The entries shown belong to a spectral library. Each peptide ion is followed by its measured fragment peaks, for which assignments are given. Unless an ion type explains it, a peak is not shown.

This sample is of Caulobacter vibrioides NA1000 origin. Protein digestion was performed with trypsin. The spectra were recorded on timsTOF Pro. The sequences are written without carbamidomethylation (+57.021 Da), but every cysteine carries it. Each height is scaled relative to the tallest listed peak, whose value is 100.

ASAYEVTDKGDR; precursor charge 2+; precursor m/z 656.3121
293.111	2	YE internal
347.164	1	y3
364.150	1	AYE internal
365.182	4	a4
392.178	1	YEV internal
393.175	2	b4
451.183	2	SAYE internal
463.221	1	AYEV internal
475.261	9	y4
494.227	1	a5
504.212	2	b5-H2O
522.219	4	b5
590.290	7	y5
620.794	4	y11^2
621.292	5	b6
674.308	1	y6-NH3
691.336	17	y6
772.387	2	y7-H2O
790.403	2	y7
837.365	2	b8
901.443	2	y8-H2O
919.448	11	y8
1082.512	19	y9
1135.540	1	y10-H2O
1153.549	14	y10
1240.578	8	y11
1311.619	100	precursor
Probability correct: 0.99

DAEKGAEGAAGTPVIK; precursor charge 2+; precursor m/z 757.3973
456.317	6	y4
572.266	2	b6
614.385	5	y6
664.370	3	y14^2
685.423	3	y7
701.315	6	b7
748.898	1	precursor-NH3^2
813.494	1	y9
900.399	1	b10
942.527	4	y10
1070.586	5	y12
1198.685	4	y13
1398.763	3	y15
1513.789	100	precursor
Probability correct: 0.90
Other possibilities: EGEKGAEGAAGTPVIK - 0.10